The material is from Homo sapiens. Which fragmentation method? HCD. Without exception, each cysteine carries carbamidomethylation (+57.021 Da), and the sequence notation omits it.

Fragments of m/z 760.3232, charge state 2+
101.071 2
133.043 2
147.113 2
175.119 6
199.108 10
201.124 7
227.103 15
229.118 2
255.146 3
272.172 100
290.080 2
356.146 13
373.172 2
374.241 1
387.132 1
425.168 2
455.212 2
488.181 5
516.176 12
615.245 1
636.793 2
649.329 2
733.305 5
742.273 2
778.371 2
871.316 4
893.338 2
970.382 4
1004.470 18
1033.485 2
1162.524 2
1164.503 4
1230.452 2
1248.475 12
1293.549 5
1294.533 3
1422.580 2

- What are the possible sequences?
  PEECPEEVYDPR
Assignment confidence: almost certain

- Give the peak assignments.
  * 133.043 = imm C(cam)
* 175.119 = y1
* 199.108 = a2
* 201.124 = EV-28 internal
* 227.103 = b2
* 229.118 = EV internal
* 255.146 = y2-17
* 272.172 = y2
* 290.080 = EC internal
* 356.146 = b3
* 387.132 = ECP internal
* 455.212 = PEEV internal
* 488.181 = a4
* 516.176 = b4
* 649.329 = y5
* 733.305 = PEEVYD internal
* 742.273 = b6
* 778.371 = y6
* 871.316 = b7
* 970.382 = b8
* 1004.470 = y8
* 1164.503 = y9
* 1248.475 = b10
* 1293.549 = y10
* 1422.580 = y11

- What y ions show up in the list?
  y1, y2, y5, y6, y8, y9, y10 and y11.

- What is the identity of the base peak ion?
  The peak at m/z 272.172 comes from y2, that is, the last 2 residues (PR), charge 1+.

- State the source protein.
  PSME3-interacting protein (PSME3IP1, Q9GZU8), residues 41 to 52.